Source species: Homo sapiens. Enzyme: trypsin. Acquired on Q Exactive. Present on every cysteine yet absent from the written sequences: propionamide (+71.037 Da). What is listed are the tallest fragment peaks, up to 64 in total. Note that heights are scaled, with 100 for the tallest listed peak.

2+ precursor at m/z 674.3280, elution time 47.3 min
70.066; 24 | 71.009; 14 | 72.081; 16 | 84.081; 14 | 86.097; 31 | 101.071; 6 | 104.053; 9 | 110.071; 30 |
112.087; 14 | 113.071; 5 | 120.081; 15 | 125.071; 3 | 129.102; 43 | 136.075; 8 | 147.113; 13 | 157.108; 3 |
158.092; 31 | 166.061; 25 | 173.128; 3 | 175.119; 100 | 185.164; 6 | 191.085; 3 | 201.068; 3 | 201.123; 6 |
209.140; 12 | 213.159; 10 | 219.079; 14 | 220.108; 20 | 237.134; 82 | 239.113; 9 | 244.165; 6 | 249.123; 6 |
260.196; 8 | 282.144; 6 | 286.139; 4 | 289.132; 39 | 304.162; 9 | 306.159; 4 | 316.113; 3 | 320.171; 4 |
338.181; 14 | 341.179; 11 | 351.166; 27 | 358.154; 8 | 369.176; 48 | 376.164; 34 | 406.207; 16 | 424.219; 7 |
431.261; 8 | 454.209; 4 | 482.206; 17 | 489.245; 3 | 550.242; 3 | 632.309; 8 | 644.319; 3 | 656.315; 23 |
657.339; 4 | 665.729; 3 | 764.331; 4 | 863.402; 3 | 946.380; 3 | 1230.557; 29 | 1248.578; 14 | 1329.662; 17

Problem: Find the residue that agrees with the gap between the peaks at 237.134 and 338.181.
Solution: Gap of 101.047 observed, consistent with residue mass 101.048 for threonine (T).

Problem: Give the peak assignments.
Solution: [(175.119, "y1 +R"), (550.242, "y4 +CSN"), (764.331, "y6 +VD"), (863.402, "y7 +V"), (1248.578, "y10 +HTF"), (237.134, "b2 +VH"), (338.181, "b3 +T"), (157.108, "y1-H2O"), (158.092, "y1-NH3"), (1230.557, "y10-H2O"), (320.171, "b3-H2O"), (209.140, "a2"), (72.081, "V immonium"), (110.071, "H immonium"), (112.087, "R-NH3 immonium"), (120.081, "F immonium")]

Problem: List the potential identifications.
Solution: VHTFVVDCSNR
Confidence: secure, 99%
Other possibilities: none close

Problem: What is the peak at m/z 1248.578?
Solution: The ion observed at m/z 1248.578 is y10. It represents the last 10 residues (HTFVVDCSNR), charge 1+.

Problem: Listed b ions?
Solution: b2 and b3.

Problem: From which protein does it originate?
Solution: Estradiol 17-beta-dehydrogenase 11 (HSD17B11, Q8NBQ5), residues 87 to 97.

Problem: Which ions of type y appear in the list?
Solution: y1, y4, y6, y7 and y10.